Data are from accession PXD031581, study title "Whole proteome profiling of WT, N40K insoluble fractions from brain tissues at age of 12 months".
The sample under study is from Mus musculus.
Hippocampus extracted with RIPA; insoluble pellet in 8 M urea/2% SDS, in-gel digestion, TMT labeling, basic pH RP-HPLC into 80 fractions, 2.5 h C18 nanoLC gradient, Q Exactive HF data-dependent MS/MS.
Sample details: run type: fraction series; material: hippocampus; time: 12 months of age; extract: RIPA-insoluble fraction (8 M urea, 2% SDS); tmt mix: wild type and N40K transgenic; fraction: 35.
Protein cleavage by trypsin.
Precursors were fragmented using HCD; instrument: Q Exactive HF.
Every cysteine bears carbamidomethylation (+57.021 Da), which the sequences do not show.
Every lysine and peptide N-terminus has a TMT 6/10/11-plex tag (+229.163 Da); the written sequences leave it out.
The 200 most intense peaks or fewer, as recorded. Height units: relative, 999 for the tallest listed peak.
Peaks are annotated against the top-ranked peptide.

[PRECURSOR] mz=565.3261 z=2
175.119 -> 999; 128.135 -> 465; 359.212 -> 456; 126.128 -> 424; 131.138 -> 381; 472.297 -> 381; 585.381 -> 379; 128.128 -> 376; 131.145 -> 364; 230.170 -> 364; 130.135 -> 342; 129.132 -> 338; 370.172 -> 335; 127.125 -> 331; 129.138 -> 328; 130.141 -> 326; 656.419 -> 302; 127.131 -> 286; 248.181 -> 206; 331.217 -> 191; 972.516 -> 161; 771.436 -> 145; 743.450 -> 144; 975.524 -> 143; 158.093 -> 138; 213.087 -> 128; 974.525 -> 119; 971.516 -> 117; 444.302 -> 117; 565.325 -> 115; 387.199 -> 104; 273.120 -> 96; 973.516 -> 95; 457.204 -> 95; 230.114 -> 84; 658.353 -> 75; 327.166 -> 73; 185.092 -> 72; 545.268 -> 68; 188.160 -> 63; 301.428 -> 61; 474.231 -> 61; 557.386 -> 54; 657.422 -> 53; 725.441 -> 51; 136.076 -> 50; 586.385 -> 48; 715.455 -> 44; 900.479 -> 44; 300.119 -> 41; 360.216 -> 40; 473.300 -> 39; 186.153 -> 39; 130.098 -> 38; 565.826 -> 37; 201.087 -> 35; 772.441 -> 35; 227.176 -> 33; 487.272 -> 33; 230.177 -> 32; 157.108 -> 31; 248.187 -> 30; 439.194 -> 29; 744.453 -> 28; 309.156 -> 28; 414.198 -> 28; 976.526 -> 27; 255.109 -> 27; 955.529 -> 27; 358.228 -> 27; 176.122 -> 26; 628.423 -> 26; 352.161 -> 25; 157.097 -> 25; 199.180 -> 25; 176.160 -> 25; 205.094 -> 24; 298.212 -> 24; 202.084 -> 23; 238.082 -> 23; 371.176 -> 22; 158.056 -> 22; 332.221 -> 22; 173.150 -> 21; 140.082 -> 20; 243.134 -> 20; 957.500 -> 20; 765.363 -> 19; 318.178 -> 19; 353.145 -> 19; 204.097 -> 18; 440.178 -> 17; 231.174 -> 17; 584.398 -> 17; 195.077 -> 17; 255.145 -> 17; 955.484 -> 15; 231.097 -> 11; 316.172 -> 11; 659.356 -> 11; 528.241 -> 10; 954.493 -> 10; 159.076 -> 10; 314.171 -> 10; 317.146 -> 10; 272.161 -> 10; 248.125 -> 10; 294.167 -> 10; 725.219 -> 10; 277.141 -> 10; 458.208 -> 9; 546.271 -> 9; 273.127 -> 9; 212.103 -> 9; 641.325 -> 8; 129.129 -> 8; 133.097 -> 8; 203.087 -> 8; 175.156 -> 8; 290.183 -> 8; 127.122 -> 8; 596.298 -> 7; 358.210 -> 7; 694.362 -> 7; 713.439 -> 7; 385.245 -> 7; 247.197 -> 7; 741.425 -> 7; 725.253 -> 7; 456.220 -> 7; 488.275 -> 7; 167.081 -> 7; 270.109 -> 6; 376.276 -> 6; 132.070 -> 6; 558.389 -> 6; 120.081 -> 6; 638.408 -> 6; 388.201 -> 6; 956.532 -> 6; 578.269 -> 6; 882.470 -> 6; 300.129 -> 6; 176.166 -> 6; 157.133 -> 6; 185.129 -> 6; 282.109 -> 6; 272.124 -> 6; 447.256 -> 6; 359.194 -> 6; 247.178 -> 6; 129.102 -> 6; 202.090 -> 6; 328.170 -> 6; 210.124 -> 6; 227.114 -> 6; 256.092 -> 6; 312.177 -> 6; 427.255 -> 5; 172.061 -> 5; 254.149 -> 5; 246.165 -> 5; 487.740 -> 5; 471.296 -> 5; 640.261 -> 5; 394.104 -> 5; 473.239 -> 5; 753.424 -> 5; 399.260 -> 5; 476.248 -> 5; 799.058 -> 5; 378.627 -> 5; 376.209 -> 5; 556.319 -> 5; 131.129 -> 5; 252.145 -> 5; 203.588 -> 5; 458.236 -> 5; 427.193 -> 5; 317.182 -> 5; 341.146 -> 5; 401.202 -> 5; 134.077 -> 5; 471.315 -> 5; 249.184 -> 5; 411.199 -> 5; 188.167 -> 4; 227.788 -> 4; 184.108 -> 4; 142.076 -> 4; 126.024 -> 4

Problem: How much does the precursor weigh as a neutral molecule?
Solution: Result 1128.638 Da; calc: (m/z − 1.00728) × 2.

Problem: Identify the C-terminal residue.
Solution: Arginine [R].

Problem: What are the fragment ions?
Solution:
126.128  reporter ion
127.122  reporter ion
127.125  reporter ion
127.131  reporter ion
128.128  reporter ion
128.135  reporter ion
129.129  reporter ion
129.132  reporter ion
129.138  reporter ion
130.135  reporter ion
130.141  reporter ion
131.138  reporter ion
131.145  reporter ion
157.097  internal SP-CO
157.108  y1-H2O
157.133  internal LA-CO
158.093  y1-NH3
159.076  internal AS
167.081  internal SP-H2O
175.119  y1
176.122  y1+i
185.092  internal SP
185.129  internal LA
199.180  internal IL-CO
213.087  internal PD
227.176  internal IL
230.170  whole tag
231.174  whole tag+i
254.149  internal LAS-H2O
272.161  internal LAS
273.120  y2-NH3
282.109  internal SPD-H2O
298.212  internal ILA
300.119  internal SPD
331.217  a1
332.221  a1+i
359.212  b1
360.216  b1+i
370.172  y3-NH3
371.176  y3-NH3+i
385.245  internal ILAS
387.199  y3
388.201  y3+i
444.302  a2
456.220  y4-H2O
457.204  y4-NH3
458.208  y4-NH3+i
472.297  b2
473.300  b2+i
474.231  y4
528.241  y5-NH3
545.268  y5
546.271  y5+i
556.319  parent-H2O^2
557.386  a3
558.389  a3+i
565.325  parent^2
565.826  parent^2+i
585.381  b3
586.385  b3+i
628.423  a4
638.408  b4-H2O
641.325  y6-NH3
656.419  b4
657.422  b4+i
658.353  y6
659.356  y6+i
715.455  a5
725.441  b5-H2O
743.450  b5
744.453  b5+i
753.424  y7-H2O
771.436  y7
772.441  y7+i
955.529  b7
956.532  b7+i

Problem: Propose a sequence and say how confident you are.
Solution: EILASPDR
Posterior probability: 0.99

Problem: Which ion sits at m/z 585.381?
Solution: The signal at m/z 585.381 corresponds to b3, namely the first 3 residues (EIL), charge 1+.